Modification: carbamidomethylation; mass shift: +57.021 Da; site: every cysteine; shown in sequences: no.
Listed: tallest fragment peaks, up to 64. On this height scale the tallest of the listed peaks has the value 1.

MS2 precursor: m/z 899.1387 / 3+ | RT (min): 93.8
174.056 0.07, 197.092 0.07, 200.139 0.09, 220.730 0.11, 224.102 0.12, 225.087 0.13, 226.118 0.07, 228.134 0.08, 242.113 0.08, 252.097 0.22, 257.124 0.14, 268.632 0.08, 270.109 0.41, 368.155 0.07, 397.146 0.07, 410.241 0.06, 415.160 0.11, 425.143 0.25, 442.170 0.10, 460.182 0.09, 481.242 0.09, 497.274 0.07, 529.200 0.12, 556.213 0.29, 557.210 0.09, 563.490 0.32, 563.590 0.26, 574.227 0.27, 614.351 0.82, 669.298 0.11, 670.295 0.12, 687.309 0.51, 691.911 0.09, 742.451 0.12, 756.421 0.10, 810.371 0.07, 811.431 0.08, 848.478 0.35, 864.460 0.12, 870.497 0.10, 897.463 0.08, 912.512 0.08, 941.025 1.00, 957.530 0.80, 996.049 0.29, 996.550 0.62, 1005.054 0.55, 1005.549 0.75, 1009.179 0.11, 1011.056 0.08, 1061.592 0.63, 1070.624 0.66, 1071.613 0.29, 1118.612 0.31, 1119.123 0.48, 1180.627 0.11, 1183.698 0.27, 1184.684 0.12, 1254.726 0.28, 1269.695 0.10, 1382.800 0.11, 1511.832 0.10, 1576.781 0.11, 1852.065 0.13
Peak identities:
  200.139 int NL-CO
  226.118 int PQ
  228.134 int NL
  257.124 int GQA
  442.170 b3-H2O+
  460.182 b3+
  556.213 b4-H2O+
  557.210 b4-NH3+
  574.227 b4+
  614.351 y5+
  669.298 b5-H2O+
  670.295 b5-NH3+
  687.309 b5+
  691.911 y12++
  742.451 y6+
  756.421 y13++
  848.478 y15++
  870.497 y7+
  912.512 y16++
  941.025 y17++
  957.530 y8+
  996.049 y18-H2O++
  996.550 y18-NH3++
  1005.054 y18++
  1005.549 y18++ 13C
  1061.592 y19++
  1070.624 y9+
  1118.612 y20++
  1183.698 y10+
  1254.726 y11+
  1382.800 y12+
  1511.832 y13+
Leading candidate: (+43.01)-Q(+0.98)TWNLQGQALEQAIISQKPQLEK
Certainty: confident
Modified residues: carbamylation on the N-terminus and deamidation on Q1 | Elemental formula: C118H191N33O39 | Theoretical neutral mass: 2694.3977 Da | Matched intensity: 68% | Cleavages seen: 15 of 22 | Protein: Tyrosine-protein kinase SYK (SYK, P43405) | Residues: 134-156 | Species: Homo sapiens | Order taken from the database: Q1-W3, A9-L10, P19-K23

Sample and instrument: The sample was taken from Homo sapiens. Conditions of this sample: strain: NB4; material: cells; medium: RPMI-1640; method: label-free nanoLC-MS/MS, Q Exactive, Top10 HCD. Protein cleavage by trypsin. Fragmented by HCD.